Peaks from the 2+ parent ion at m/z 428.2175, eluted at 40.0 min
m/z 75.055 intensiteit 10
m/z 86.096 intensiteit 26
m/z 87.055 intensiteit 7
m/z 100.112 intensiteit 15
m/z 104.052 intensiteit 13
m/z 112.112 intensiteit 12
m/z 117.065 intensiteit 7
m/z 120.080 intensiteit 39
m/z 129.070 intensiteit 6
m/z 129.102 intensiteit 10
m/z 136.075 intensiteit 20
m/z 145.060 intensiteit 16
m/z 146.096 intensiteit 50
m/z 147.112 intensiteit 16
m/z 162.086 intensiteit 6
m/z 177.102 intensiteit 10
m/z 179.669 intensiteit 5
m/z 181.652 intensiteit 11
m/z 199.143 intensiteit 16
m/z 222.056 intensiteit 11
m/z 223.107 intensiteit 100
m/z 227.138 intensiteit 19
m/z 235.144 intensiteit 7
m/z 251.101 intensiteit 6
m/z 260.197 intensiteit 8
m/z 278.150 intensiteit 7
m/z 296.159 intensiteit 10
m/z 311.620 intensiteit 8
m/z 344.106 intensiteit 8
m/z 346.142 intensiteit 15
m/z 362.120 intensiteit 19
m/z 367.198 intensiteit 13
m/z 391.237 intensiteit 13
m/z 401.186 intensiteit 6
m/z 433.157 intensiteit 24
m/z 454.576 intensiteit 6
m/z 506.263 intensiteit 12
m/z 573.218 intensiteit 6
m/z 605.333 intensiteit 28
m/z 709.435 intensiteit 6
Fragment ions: 147.112 [y1]; 260.197 [y2]; 391.237 [y3]; 506.263 [y4]; 605.333 [y5]; 251.101 [b2]; 129.102 [y1-H2O]; 223.107 [a2]; 346.142 [internal VDM]; 86.096 [imm(L/I)]; 104.052 [imm(M)]; 136.075 [imm(Y)]
Candidate peptides:
1. SYVDMLK, secure, 99%
Mods: none
Monoisotopic mass: 854.4208 Da
Explained intensity: 43%
Bond coverage: 5 of 6
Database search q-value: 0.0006
Residues whose order the peaks leave open: S1-Y2

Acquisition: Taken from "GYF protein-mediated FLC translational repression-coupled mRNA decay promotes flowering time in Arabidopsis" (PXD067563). Sample source (organism): Arabidopsis thaliana. Conditions of this sample: material: seedlings; time: 1 week old; genotype: wild type; treatment: GFP-Trap pull-down; extract: GFP-Trap immunoprecipitate, on-bead digest. Protein digestion was performed with trypsin. Instrument used: Orbitrap Eclipse. Fragmentation used: HCD.